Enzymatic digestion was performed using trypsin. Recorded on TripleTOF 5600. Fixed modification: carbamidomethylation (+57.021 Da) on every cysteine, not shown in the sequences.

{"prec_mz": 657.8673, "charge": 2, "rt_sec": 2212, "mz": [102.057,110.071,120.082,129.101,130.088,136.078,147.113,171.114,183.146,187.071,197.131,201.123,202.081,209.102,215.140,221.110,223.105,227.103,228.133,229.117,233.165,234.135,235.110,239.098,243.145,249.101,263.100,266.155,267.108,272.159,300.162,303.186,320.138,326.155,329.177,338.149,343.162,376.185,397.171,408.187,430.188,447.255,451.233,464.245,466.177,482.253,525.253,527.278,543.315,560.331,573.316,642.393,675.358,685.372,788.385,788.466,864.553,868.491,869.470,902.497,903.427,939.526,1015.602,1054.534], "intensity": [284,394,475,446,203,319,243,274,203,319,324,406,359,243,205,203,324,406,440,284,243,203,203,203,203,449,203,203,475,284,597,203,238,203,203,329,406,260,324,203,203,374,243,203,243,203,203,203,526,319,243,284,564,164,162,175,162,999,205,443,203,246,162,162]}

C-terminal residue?
Lysine, i.e. K.

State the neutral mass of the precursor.
A neutral mass of 1313.720 Da follows from (m/z − 1.00728) × 2.

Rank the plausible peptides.
LGELNIDISNVK, confident

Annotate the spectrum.
868.491 b8 | 675.358 y6 | 543.315 y5-NH3 | 129.101 y1-H2O | 902.497 y8 | 343.162 internal NID | 447.255 y4 | 560.331 y5 | 102.057 imm E | 272.159 a3 | 171.114 b2 | 147.113 y1 | 130.088 y1-NH3 | 329.177 y6-H2O²⁺ | 527.278 b5 | 788.466 y7